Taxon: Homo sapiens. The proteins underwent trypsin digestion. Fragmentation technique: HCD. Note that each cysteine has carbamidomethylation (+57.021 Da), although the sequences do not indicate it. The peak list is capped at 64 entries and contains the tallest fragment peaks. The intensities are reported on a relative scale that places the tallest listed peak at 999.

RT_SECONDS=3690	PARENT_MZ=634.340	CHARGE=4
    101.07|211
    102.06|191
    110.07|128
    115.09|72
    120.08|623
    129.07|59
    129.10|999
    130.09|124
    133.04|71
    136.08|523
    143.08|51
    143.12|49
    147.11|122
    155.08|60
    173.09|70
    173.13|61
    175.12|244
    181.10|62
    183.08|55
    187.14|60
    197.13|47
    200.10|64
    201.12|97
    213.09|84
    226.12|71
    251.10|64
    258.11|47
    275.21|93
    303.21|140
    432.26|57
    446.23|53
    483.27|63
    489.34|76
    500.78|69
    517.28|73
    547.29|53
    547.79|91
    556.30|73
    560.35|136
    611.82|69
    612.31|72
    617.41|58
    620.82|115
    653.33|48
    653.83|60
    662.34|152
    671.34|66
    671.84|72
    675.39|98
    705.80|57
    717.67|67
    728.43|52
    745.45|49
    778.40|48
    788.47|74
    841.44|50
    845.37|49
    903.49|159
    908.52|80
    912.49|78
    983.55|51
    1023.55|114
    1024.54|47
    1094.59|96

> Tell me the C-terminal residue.
Lysine [K].

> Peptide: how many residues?
The peptide has 22 residues.

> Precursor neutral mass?
From (m/z − 1.00728) × 4 we get 2533.331 Da.

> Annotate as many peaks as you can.
- imm. Q, 101.07
- a1, 102.06
- y1-H2O, 129.10
- y1-NH3, 130.09
- imm. Y, 136.08
- y1, 147.11
- a2, 173.09
- b2-H2O, 183.08
- y2, 275.21
- b9-H2O++, 483.27
- y4, 489.34
- b10-H2O++, 547.29
- y9++, 547.79
- b10++, 556.30
- b11-H2O++, 611.82
- b11-NH3++, 612.31
- y5, 617.41
- b11++, 620.82
- b12-H2O++, 662.34
- b12++, 671.34
- b12++ isotope, 671.84
- y6-NH3, 728.43
- y6, 745.45
- b7, 841.44
- y7, 908.52
- b8, 912.49
- b9, 983.55
- y8, 1023.55
- y9, 1094.59

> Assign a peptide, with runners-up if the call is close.
1. EAQKRVEAAQETVADYQQTIKK: 90%